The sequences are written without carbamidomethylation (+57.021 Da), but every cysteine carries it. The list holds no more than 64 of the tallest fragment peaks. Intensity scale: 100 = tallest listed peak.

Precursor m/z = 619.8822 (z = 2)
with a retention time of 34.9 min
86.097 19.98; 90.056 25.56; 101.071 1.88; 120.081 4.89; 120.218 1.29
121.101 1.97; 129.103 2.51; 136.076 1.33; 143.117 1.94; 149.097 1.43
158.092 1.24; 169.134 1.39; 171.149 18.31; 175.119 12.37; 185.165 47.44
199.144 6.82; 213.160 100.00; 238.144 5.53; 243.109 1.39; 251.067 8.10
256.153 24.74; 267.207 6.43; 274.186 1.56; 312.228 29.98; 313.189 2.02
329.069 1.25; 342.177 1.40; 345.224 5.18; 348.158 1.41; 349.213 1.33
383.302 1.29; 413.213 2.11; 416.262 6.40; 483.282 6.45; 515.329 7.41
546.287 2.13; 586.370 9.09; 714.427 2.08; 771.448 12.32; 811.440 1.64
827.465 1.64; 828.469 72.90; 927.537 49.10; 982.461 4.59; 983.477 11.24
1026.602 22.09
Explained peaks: 175.12 y1 | 274.19 y2 | 345.22 y3 | 416.26 y4 | 515.33 y5 | 586.37 y6 | 714.43 y7 | 771.45 y8 | 828.47 y9 | 927.54 y10 | 1026.60 y11 | 213.16 b2 | 312.23 b3 | 158.09 y1-NH3 | 811.44 y9-NH3 | 185.17 a2 | 171.15 int(VV-CO) | 199.14 int(VV) | 243.11 int(GGQ) | 313.19 int(VVGG) | 342.18 int(VGGQ) | 86.10 imm L/I | 101.07 imm Q
Top hit: VLVVGGQAVAAVR 99%
Mods: none; Molecular formula: C55H99N17O15; Protein match: Alpha-L-glutamate ligases, RimK family (MXAN_3061, Q1D7V4); Species: Myxococcus xanthus; Precursor neutral mass: 1237.750 Da

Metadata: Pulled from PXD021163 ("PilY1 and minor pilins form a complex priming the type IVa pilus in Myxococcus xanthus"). The sample originates from Myxococcus xanthus DK 1622. Recorded for this sample: strain: DK1622 derivative. For digestion, trypsin was used. Mass spectrometer used: Q Exactive.